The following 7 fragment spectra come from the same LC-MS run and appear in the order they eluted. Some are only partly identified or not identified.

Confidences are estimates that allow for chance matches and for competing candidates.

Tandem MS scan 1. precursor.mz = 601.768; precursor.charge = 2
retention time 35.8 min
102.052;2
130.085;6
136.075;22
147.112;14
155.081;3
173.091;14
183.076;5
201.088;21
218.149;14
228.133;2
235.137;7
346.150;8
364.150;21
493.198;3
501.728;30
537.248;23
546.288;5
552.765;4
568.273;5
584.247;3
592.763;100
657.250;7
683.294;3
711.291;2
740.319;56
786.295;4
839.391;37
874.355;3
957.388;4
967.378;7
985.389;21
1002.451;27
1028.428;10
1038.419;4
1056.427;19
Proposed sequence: EAYVGDEAQAK plus a sodium ion in place of a proton (+21.982 Da), site not determined [90%]
Assigned peaks:
130.085	y1-NH3
136.075	imm(Y)
147.112	y1
173.091	a2
183.076	b2-H2O
201.088	b2
218.149	y2
364.150	b3
501.728	y9^2+
537.248	y10^2+
546.288	y5
592.763	p-H2O^2+
657.250	b6
683.294	y6
740.319	y7
786.295	b7
839.391	y8
957.388	a9
967.378	b9-H2O
985.389	b9
1002.451	y9
1028.428	a10
1038.419	b10-H2O
1056.427	b10

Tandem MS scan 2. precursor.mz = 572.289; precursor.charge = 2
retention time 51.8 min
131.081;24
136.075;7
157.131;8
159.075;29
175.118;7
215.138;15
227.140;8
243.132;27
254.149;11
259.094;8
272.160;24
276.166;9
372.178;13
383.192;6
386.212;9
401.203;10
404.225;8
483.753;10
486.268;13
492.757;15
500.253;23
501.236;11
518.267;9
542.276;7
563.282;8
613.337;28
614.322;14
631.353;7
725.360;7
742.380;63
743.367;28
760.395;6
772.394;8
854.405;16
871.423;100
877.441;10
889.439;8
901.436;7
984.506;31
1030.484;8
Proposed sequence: none found

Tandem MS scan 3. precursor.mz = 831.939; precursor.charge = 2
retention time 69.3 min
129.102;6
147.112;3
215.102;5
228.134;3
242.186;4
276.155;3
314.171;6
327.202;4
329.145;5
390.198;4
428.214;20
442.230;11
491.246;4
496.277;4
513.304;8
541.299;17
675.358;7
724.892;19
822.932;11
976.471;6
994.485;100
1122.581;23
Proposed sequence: VDVNLKPASTFTNEK [99%]
Assigned peaks:
129.102	y1-H2O
147.112	y1
215.102	b2
228.134	int NL
242.186	int LK
276.155	y2
314.171	b3
327.202	int VNL
329.145	int DVN
390.198	y3
428.214	b4
442.230	int DVNL
491.246	y4
513.304	a5
541.299	b5
675.358	y12^2+
724.892	y13^2+
822.932	p-H2O^2+
976.471	y9-H2O
994.485	y9
1122.581	y10

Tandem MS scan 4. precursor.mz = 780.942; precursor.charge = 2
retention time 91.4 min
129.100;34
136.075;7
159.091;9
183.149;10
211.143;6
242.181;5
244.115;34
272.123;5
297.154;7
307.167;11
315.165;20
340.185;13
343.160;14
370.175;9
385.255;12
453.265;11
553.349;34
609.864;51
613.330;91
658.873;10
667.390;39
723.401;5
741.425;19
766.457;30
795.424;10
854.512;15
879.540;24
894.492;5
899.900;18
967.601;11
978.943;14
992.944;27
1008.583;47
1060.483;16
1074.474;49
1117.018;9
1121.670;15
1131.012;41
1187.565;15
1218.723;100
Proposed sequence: VN(+0.98)GAPIELVNPAPLR [98%]
Assigned peaks:
183.149	int PI-CO
211.143	int PI
272.123	b3
315.165	a4
340.185	int PIE
343.160	b4
385.255	y3
553.349	y5
609.864	y11^2+
667.390	y6
766.457	y7
795.424	b8
879.540	y8
894.492	b9
1008.583	y9
1121.670	y10
1218.723	y11

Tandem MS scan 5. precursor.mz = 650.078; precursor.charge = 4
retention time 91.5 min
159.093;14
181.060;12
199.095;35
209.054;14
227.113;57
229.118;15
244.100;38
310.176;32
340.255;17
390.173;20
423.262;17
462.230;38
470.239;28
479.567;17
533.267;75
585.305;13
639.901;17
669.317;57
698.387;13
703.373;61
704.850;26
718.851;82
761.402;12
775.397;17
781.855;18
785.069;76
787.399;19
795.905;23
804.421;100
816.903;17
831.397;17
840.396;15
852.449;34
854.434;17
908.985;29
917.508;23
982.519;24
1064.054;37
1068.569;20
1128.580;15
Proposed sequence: ENPEYFLLEGHHNVITGLASNNK selected as M+1 [99%]
Assigned peaks:
462.230	y4
533.267	y5
703.373	y7
781.855	b13-H2O^2+
785.069	y21^3+
787.399	y8-NH3
795.905	y15^2+
804.421	y8
831.397	b14-H2O^2+
840.396	b14^2+
852.449	y16^2+
908.985	y17^2+
917.508	y9
982.519	y18^2+
1064.054	y19^2+
1128.580	y20^2+

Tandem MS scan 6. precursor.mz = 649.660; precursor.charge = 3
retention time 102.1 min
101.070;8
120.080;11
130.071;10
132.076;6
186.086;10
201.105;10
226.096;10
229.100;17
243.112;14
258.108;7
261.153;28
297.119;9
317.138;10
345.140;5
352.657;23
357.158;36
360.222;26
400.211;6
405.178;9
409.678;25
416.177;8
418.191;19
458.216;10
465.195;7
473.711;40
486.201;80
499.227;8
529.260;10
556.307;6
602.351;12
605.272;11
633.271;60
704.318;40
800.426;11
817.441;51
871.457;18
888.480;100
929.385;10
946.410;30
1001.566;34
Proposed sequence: (+26.02)-MAQEFANQLANTEIVNK [85%]
Assigned peaks:
101.070	imm(Q)
120.080	imm(F)
130.071	a1
186.086	int AN
201.105	a2
229.100	b2
258.108	int QE
261.153	y2
345.140	int NTE
357.158	b3
360.222	y3
405.178	int QEF
416.177	int ANTE
486.201	b4
556.307	y10-H2O^2+
602.351	y5
605.272	a5
633.271	b5
817.441	y7
871.457	y8-NH3
888.480	y8
929.385	b8-NH3
946.410	b8
1001.566	y9

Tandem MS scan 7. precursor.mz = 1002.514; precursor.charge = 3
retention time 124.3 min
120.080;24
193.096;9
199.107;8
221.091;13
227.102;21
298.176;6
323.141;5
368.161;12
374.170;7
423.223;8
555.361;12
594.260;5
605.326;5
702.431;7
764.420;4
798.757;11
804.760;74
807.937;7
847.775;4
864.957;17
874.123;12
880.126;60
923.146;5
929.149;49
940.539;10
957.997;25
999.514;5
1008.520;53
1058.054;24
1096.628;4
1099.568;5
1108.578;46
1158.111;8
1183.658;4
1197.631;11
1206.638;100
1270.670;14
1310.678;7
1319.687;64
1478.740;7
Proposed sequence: SAIQIDQ(+0.98)LIEKDYSESSLLYYVGRGR selected as M+1 [30%]; else SAIQ(+0.98)IDQLIEKDYSESSLLYYVGRGR selected as M+1 [25%]; else SAIQIDQLIEKDYSESSLLYYVGRGR selected as M+2 [5%]
Assigned peaks under the best match:
1096.628	y9
1183.658	y10
1270.670	y11

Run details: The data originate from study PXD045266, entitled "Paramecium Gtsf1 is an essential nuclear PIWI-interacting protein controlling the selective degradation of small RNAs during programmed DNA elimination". Biological source: Paramecium triaurelia. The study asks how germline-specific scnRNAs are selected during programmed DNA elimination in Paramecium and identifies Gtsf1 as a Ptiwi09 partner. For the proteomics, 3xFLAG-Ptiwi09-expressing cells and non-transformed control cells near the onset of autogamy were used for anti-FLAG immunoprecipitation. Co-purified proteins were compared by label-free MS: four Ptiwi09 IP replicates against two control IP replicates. Sample details: strain: 51; material: whole cells; time: about 1.5 h before onset of autogamy; extract: anti-FLAG immunoprecipitation. The protease used was trypsin. Spectra from LTQ Orbitrap Elite.